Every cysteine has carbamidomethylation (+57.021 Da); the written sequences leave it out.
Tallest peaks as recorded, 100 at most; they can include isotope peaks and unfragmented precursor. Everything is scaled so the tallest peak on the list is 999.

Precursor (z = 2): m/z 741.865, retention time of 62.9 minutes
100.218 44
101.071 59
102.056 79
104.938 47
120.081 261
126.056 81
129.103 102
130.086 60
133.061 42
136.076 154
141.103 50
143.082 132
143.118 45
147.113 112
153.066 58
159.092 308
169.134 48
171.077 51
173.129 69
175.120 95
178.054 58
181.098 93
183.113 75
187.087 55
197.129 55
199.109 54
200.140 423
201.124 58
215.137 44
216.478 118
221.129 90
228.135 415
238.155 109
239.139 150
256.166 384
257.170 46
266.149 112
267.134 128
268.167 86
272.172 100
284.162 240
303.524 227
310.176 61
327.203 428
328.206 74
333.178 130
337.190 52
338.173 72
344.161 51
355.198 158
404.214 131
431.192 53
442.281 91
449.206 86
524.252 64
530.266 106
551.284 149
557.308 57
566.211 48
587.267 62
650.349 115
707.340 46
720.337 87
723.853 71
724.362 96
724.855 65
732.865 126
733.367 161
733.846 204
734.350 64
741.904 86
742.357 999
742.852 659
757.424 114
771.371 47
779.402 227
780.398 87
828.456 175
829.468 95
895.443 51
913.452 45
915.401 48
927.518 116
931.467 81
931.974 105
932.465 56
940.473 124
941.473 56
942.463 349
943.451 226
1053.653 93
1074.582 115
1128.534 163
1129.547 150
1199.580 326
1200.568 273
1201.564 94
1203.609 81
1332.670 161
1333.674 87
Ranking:
1. [+42.0106]-QIAWYEVFAGEK - 0.30
Peak labels:
mz,ion
147.11,y1
333.18,y3
404.21,y4
551.28,y5
650.35,y6
779.40,y7
942.46,y8
1128.53,y9
1199.58,y10
171.08,b1
284.16,b2
355.20,b3
129.10,y1-H2O
130.09,y1-NH3
266.15,b2-H2O
267.13,b2-NH3
337.19,b3-H2O
338.17,b3-NH3
524.25,b4-NH3
143.08,a1
256.17,a2
327.20,a3
732.87,parent-H2O^2
733.37,parent-NH3^2
101.07,immonium Q
102.06,immonium E
120.08,immonium F
136.08,immonium Y
159.09,immonium W
257.17,a2+i
328.21,a3+i

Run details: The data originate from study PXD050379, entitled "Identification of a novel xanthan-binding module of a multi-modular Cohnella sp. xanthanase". Origin (species): Cohnella sp. Conditions of this sample: strain: 56 VKM B-36720; genome: JAZDQE000000000; material: culture supernatant (secretome); extract: in-gel tryptic digest. enzyme=trypsin. Mass spectrometer Q Exactive HF, fragmentation HCD.